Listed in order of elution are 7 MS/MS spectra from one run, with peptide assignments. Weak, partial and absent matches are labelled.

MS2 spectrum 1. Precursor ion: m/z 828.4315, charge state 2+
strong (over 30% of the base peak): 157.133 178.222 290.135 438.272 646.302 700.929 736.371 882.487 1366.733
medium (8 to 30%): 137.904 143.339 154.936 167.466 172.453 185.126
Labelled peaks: 157.133 -> a2, 185.126 -> b2, 290.135 -> y3, 646.302 -> y7, 736.371 -> y14(2+), 1366.733 -> b13
Proposed peptide: AIPVSREEKPTSAPSS
Estimated confidence: toss-up, 60%
Alternatives: nothing close

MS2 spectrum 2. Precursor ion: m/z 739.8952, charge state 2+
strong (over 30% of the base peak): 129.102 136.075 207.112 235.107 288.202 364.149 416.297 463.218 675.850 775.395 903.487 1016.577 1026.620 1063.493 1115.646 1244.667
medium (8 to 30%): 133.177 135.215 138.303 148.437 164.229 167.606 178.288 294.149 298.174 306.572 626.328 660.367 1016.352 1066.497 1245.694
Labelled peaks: 129.102 -> y1-H2O, 136.075 -> Imm-Y, 207.112 -> a2, 235.107 -> b2, 364.149 -> b3, 416.297 -> y3, 463.218 -> b4, 660.367 -> y5, 775.395 -> y6, 903.487 -> y7, 1016.577 -> y8, 1063.493 -> b9, 1115.646 -> y9
Proposed peptide: AYEVLKDEDLRK
Estimated confidence: near certain, 99%
Alternatives: nothing close
Protein: DnaJ homolog subfamily C member 10 (DNAJC10, Q8IXB1)
Species: Homo sapiens

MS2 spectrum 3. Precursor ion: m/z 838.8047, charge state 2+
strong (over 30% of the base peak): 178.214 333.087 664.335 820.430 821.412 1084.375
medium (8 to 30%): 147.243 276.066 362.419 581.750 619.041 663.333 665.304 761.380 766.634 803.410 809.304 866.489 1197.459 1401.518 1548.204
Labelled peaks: 276.066 -> b2, 333.087 -> b3, 1084.375 -> y9, 1197.459 -> y10
Proposed peptide: C[Carbamidomethyl]DGFLDC[Carbamidomethyl]SDESDEK
Estimated confidence: very likely, 90%
Alternatives: nothing close
Protein: Sortilin-related receptor (SORL1, Q92673)
Species: Homo sapiens

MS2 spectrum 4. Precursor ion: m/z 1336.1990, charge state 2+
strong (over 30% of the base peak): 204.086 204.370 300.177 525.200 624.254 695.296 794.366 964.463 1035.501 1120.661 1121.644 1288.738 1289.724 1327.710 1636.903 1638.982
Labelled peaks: 525.200 -> b4, 624.254 -> b5, 695.296 -> b6, 794.366 -> b7, 964.463 -> b9, 1035.501 -> b10, 1120.661 -> y10, 1288.738 -> y12, 1327.710 -> precursor-NH3(2+), 1636.903 -> y15
Proposed peptide: EEHEVAVLGAPHNPAPPTSTVIHIR
Estimated confidence: very likely, 90%
Alternatives: nothing close
Protein: Interferon-induced transmembrane protein 3 (IFITM3, Q01628)
Species: Homo sapiens

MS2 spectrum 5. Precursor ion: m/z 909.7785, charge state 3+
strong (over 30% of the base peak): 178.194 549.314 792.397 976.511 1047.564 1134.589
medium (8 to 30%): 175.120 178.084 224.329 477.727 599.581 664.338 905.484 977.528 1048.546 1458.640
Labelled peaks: 175.120 -> y1, 549.314 -> y4, 664.338 -> y5, 792.397 -> y6, 905.484 -> y7, 976.511 -> y8, 1047.564 -> y9, 1134.589 -> y10
Proposed peptide: VANC[Carbamidomethyl]NLHNQSVGEGISAAIQDFQVR
Estimated confidence: very likely, 90%
Alternatives: nothing close
Protein: Bridge-like lipid transfer protein family member 1 (BLTP1, Q2LD37)
Species: Homo sapiens

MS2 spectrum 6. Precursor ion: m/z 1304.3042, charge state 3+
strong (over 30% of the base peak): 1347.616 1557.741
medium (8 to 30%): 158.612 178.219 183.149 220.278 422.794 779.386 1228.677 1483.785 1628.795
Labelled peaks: 779.386 -> y15(2+), 1347.616 -> y13, 1483.785 -> b15, 1557.741 -> y15, 1628.795 -> y16
Proposed peptide: TLGGYSWGLGPAPLLSPDPSSASAAPIGSGEDEVQQTAAR
Estimated confidence: toss-up, 60%
Alternatives: nothing close

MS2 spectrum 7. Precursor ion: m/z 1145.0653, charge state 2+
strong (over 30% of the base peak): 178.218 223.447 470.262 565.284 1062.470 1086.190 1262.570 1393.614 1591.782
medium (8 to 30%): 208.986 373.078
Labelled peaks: 470.262 -> b5, 1062.470 -> y9, 1262.570 -> y11, 1393.614 -> y12, 1591.782 -> y14
Proposed peptide: ILGADLDVVMSLNNLDEESNK
Estimated confidence: very likely, 90%
Alternatives: nothing close
Protein: NADPH--cytochrome P450 reductase (POR, P16435)
Species: Homo sapiens

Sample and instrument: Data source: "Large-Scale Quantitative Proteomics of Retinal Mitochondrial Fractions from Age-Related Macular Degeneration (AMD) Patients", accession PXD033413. The sample under study is from Homo sapiens. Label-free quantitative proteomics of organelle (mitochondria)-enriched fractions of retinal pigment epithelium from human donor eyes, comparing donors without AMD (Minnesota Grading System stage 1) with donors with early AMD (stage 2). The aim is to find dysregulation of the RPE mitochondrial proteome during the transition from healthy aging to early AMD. Recorded for this sample: material: retinal pigment epithelium, organelle-enriched fraction; clinical group: no AMD (Minnesota Grading System stage 1). Cleaved with trypsin. The peptides were measured on Orbitrap Fusion Lumos.